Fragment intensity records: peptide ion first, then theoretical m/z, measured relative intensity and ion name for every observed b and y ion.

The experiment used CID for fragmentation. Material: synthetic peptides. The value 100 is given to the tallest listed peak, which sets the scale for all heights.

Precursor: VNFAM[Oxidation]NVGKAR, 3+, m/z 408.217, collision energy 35
[175.119 1] "y1"
[187.629 1] "y3 2+"
[214.119 13] "b2"
[216.140 1] "y4 2+"
[246.156 1] "y2"
[265.674 1] "y5 2+"
[322.696 1] "y6 2+"
[361.187 3] "b3"
[374.251 1] "y3"
[396.213 14] "y7 2+"
[431.732 21] "y8 2+"
[432.224 21] "b4"
[489.247 1] "b9 2+"
[505.266 100] "y9 2+"
[530.341 1] "y5"
[562.287 21] "y10 2+"
[579.260 1] "b5"
[644.384 1] "y6"
[693.302 1] "b6"
[791.419 1] "y7"
[849.392 1] "b8"

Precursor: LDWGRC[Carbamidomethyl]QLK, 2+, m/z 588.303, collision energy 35
[229.118 1] "b2"
[260.197 1] "y2"
[352.697 1] "y5 2+"
[381.208 1] "y6 2+"
[388.255 1] "y3"
[394.679 1] "b6 2+"
[415.198 1] "b3"
[458.708 2] "b7 2+"
[472.219 1] "b4"
[474.248 100] "y7 2+"
[515.250 2] "b8 2+"
[531.761 4] "y8 2+"
[548.286 2] "y4"
[628.320 1] "b5"
[704.387 1] "y5"
[761.409 3] "y6"
[788.351 1] "b6"
[916.409 4] "b7"
[947.488 2] "y7"
[1029.493 7] "b8"
[1062.515 1] "y8"

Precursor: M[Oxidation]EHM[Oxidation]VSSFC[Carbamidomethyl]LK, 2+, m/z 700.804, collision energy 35
[260.197 3] "y2"
[277.085 3] "b2"
[371.184 1] "y6 2+"
[374.144 2] "b6 2+"
[414.144 17] "b3"
[417.660 1] "b7 2+"
[420.228 19] "y3"
[491.194 6] "b8 2+"
[494.236 3] "y8 2+"
[561.180 11] "b4"
[562.765 100] "y9 2+"
[567.296 9] "y4"
[571.209 8] "b9 2+"
[627.751 16] "b10 2+"
[654.328 15] "y5"
[660.248 41] "b5"
[741.360 47] "y6"
[747.280 7] "b6"
[834.312 2] "b7"
[840.428 44] "y7"
[981.380 11] "b8"
[987.464 40] "y8"
[1124.523 10] "y9"
[1141.411 6] "b9"
[1253.565 1] "y10"
[1254.495 14] "b10"

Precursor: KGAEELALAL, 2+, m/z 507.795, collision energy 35
[186.124 1] "b2"
[203.139 24] "y2"
[257.161 1] "b3"
[258.127 1] "b5 2+"
[316.223 5] "y3"
[350.187 1] "b7 2+"
[386.203 2] "b4"
[387.260 3] "y4"
[406.729 18] "b8 2+"
[442.248 100] "b9 2+"
[500.344 3] "y5"
[515.246 1] "b5"
[628.330 4] "b6"
[629.387 2] "y6"
[699.367 15] "b7"
[758.429 1] "y7"
[812.451 78] "b8"
[829.467 1] "y8"
[883.488 72] "b9"
[886.488 1] "y9"

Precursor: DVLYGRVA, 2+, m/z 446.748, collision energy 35
[189.123 2] "y2"
[215.103 50] "b2"
[283.158 9] "y5 2+"
[328.187 46] "b3"
[339.700 49] "y6 2+"
[345.224 2] "y3"
[352.690 1] "b6 2+"
[389.235 2] "y7 2+"
[402.224 76] "b7 2+"
[402.246 76] "y4"
[491.250 34] "b4"
[548.271 3] "b5"
[565.309 100] "y5"
[678.393 95] "y6"
[704.373 6] "b6"
[777.462 1] "y7"
[803.441 4] "b7"

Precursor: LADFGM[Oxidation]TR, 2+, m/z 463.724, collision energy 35
[175.119 1] "y1"
[185.128 25] "b2"
[276.167 4] "y2"
[300.155 20] "b3"
[314.150 1] "y5 2+"
[371.663 11] "y6 2+"
[407.182 3] "y7 2+"
[423.202 3] "y3"
[447.224 11] "b4"
[480.223 39] "y4"
[504.245 2] "b5"
[627.292 28] "y5"
[651.281 2] "b6"
[742.319 100] "y6"
[752.328 1] "b7"
[813.356 12] "y7"

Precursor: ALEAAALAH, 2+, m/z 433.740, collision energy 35
[156.077 4] "y1"
[185.128 42] "b2"
[206.121 1] "y4 2+"
[227.114 12] "y2"
[241.640 1] "y5 2+"
[277.158 1] "y6 2+"
[314.171 18] "b3"
[340.198 16] "y3"
[341.680 11] "y7 2+"
[385.208 19] "b4"
[398.222 6] "y8 2+"
[411.235 34] "y4"
[456.245 19] "b5"
[482.272 32] "y5"
[527.282 12] "b6"
[553.309 49] "y6"
[640.366 6] "b7"
[682.352 100] "y7"
[711.404 5] "b8"
[795.436 1] "y8"

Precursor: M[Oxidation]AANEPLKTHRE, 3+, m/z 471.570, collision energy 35
[148.060 1] "y1"
[219.080 10] "b2"
[221.114 1] "y3 2+"
[271.638 3] "y4 2+"
[290.117 4] "b3"
[304.162 1] "y2"
[335.685 3] "y5 2+"
[392.227 2] "y6 2+"
[404.160 2] "b4"
[440.754 54] "y7 2+"
[441.220 54] "y3"
[486.745 1] "b9 2+"
[505.275 5] "y8 2+"
[533.202 5] "b5"
[542.268 8] "y4"
[555.274 1] "b10 2+"
[562.296 29] "y9 2+"
[597.815 100] "y10 2+"
[630.255 1] "b6"
[633.325 61] "b11 2+"
[633.333 61] "y11 2+"
[670.363 2] "y5"
[743.339 1] "b7"
[783.447 1] "y6"
[871.434 1] "b8"
[880.500 1] "y7"
[972.482 1] "b9"

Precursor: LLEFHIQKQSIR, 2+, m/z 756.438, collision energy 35
[227.175 4] "b2"
[288.203 4] "y2"
[356.218 10] "b3"
[375.235 20] "y3"
[380.227 2] "y6 2+"
[441.248 2] "b7 2+"
[503.286 42] "b4"
[503.294 42] "y4"
[505.295 34] "b8 2+"
[505.299 34] "y8 2+"
[569.324 5] "b9 2+"
[578.833 51] "y9 2+"
[631.389 47] "y5"
[640.345 59] "b5"
[643.354 55] "y10 2+"
[669.382 12] "b11 2+"
[699.896 29] "y11 2+"
[759.447 8] "y6"
[872.531 100] "y7"
[881.488 21] "b7"
[1009.583 74] "b8"
[1009.590 74] "y8"
[1137.641 4] "b9"
[1156.659 17] "y9"
[1224.674 3] "b10"
[1285.701 11] "y10"
[1337.758 14] "b11"
[1398.785 1] "y11"

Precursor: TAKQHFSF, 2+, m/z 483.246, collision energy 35
[166.086 20] "y1"
[173.092 14] "b2"
[215.126 1] "b4 2+"
[253.118 54] "y2"
[283.656 3] "b5 2+"
[301.187 3] "b3"
[333.156 1] "y5 2+"
[357.190 34] "b6 2+"
[397.203 56] "y6 2+"
[400.706 100] "b7 2+"
[429.246 11] "b4"
[432.722 20] "y7 2+"
[537.246 10] "y4"
[566.305 52] "b5"
[665.304 9] "y5"
[713.373 53] "b6"
[793.399 32] "y6"
[800.405 8] "b7"
[864.436 1] "y7"

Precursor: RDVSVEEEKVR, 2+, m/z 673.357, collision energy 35
[272.135 36] "b2"
[274.187 5] "y2"
[371.204 11] "b3"
[395.209 1] "y6 2+"
[402.282 79] "y3"
[408.198 1] "b7 2+"
[444.743 1] "y7 2+"
[458.236 5] "b4"
[488.259 3] "y8 2+"
[531.325 95] "y4"
[536.767 5] "b9 2+"
[537.793 15] "y9 2+"
[557.304 31] "b5"
[586.301 38] "b10 2+"
[595.307 12] "y10 2+"
[660.367 46] "y5"
[686.347 67] "b6"
[789.410 31] "y6"
[815.389 82] "b7"
[888.479 19] "y7"
[944.432 100] "b8"
[975.511 34] "y8"
[1072.527 38] "b9"
[1074.579 71] "y9"
[1171.595 71] "b10"
[1189.606 44] "y10"